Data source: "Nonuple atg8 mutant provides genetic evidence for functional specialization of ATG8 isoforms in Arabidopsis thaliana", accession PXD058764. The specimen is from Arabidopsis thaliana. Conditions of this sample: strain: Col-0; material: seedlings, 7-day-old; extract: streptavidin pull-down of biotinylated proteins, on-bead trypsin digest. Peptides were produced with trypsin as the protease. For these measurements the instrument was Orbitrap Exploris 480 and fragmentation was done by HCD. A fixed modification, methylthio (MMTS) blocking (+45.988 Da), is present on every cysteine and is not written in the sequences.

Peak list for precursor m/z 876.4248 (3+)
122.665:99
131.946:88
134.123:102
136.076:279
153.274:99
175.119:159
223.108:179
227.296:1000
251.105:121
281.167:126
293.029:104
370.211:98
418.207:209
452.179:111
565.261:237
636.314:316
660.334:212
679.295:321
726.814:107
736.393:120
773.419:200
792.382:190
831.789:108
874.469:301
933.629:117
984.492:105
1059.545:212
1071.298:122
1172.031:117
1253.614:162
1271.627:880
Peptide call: SYSNIPTTSYELPDGQTLEIGADR
Posterior probability: 0.90
PTMs: none | Elemental formula: C113H175N29O43 | Monoisotopic mass: 2626.2399 Da | Precursor mass error: +4.8 ppm | Matched intensity: 59% | Backbone bonds with an ion: 10 of 23 | Measured neutral mass: 2626.253 Da | Residues whose order the peaks leave open: S1-Y2, S3-N4, P6-L12, P13-D14, G15-Q16, E19-I20, G21-D23
What each peak is:
ion	m/z
Y immonium	136.076
y1	175.119
a2	223.108
b2	251.105
y4	418.207
b4	452.179
b5	565.261
y12 2+	636.314
y6	660.334
internal PTTSYE	679.295
y7	773.419
y8	874.469
y10	1059.545
y12-H2O	1253.614
y12	1271.627